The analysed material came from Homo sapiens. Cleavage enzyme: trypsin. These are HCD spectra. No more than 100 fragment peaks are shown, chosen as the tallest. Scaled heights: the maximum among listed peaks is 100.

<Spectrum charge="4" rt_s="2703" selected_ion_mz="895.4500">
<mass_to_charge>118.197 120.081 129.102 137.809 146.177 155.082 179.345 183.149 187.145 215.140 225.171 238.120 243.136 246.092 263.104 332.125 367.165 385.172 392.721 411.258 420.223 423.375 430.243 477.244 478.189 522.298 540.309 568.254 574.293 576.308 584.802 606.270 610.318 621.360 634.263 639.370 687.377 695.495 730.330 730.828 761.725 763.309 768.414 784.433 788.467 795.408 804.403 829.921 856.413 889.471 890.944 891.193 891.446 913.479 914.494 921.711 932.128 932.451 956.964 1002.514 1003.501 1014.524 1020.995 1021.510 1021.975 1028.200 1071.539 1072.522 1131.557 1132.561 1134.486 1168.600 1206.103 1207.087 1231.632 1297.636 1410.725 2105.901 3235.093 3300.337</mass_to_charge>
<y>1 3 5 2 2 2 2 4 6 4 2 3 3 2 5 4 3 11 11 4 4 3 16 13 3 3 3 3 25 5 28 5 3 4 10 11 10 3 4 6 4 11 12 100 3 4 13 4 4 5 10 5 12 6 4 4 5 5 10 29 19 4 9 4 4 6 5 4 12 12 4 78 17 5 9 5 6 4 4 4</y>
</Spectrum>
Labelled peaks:
430.24 → y4
574.29 → y6
687.38 → y7
784.43 → y8
392.72 → y8++
913.48 → y9
1014.52 → y10
1071.54 → y11
1168.60 → y12
584.80 → y12++
1297.64 → y13
1410.73 → y14
263.10 → b2
634.26 → b5
763.31 → b6
1134.49 → b9
730.33 → b12++
932.13 → b24+++
889.47 → y17-H2O++
332.13 → b3-H2O
1132.56 → b19-NH3++
606.27 → a5
890.94 → precursor-NH3++++
155.08 → int. PG
215.14 → int. LE-CO
243.14 → int. LE
385.17 → int. EPGT
120.08 → imm(F)
730.83 → b12++ isotope
891.19 → precursor-NH3++++ isotope
891.45 → precursor-NH3++++ 2nd isotope
Potential peptides:
1. FDSFHENTRPPMPILEQKLEPGTEPLGSPGTR via the M+1 peak | 0.35
2. FDSFHEN(+0.98)TRPPMPILEQKLEPGTEPLGSPGTR | 0.35
3. FDSFHENTRPPMPILEQ(+0.98)KLEPGTEPLGSPGTR | 0.15
Source protein: Collagen alpha-1(XX) chain (COL20A1, Q9P218)
Protein positions: 1210-1241
Organism: Homo sapiens
Measured neutral mass: 3577.771 Da (M+1 peak)